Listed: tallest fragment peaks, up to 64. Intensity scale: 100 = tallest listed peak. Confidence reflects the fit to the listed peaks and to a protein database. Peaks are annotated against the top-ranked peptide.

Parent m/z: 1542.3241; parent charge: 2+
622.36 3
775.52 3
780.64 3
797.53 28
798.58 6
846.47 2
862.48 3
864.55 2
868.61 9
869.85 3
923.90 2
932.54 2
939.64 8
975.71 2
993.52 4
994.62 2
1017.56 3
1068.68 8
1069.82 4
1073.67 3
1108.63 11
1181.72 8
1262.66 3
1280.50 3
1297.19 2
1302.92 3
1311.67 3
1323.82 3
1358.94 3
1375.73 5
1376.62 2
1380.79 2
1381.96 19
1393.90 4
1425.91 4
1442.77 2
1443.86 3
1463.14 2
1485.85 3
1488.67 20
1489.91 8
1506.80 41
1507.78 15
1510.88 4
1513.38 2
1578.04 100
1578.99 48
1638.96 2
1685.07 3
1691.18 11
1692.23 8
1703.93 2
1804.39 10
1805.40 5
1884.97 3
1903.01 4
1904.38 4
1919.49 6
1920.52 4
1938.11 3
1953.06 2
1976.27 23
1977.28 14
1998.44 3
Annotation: y(7) 797.53, y(8) +A 868.61, y(9) +A 939.64, y(10) +E 1068.68, y(11) +I 1181.72, y(13) +TV 1381.96, y(15) +PV 1578.04, y(16) +I 1691.18, y(17) +L 1804.39, y(19) +GD 1976.27, y(28)++ 1485.85, b(8) 864.55, b(9) +E 993.52, b(10) +N[Deamidated] 1108.63, b(14) 1506.80, b(18) 1903.01, b(7)-H2O 775.52, b(8)-H2O 846.47, b(9)-H2O 975.71, b(12)-H2O 1262.66, b(13)-H2O 1375.73, b(14)-H2O 1488.67, b(16)-H2O 1685.07, b(18)-H2O 1884.97, y(7) iso1 798.58, b(9) iso1 994.62, y(10) iso1 1069.82, b(14) iso1 1507.78, y(15) iso1 1578.99, y(16) iso1 1692.23, y(17) iso1 1805.40, y(19) iso1 1977.28
Interpretation: IGM[Oxidation]TQVFAEN[Deamidated]GDLIPVTVIEAAPNVVLQK
Estimated confidence: fairly high
Lower-ranked matches: nothing close
Molecular formula: C138H227N33O44S
Matched intensity: 82%
Bonds covered: 13 of 28
Protein match: Large ribosomal subunit protein uL3 (rplC, P42920)
Species: Bacillus subtilis
Observed mass: 3082.634 Da
Order not fixed by the main ion series: G2-A8, G11-D12, P15-V16, T17-V18, P23-K29

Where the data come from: Organism of origin: Bacillus subtilis subsp. subtilis str. 168. Recorded for this sample: strain: 168 trp+; material: cells (intracellular proteins); extract: Lys-C digest; method: LTQ Orbitrap Elite, CID. Peptide fragmentation: CID. Fragment tolerance: 0.5 m/z.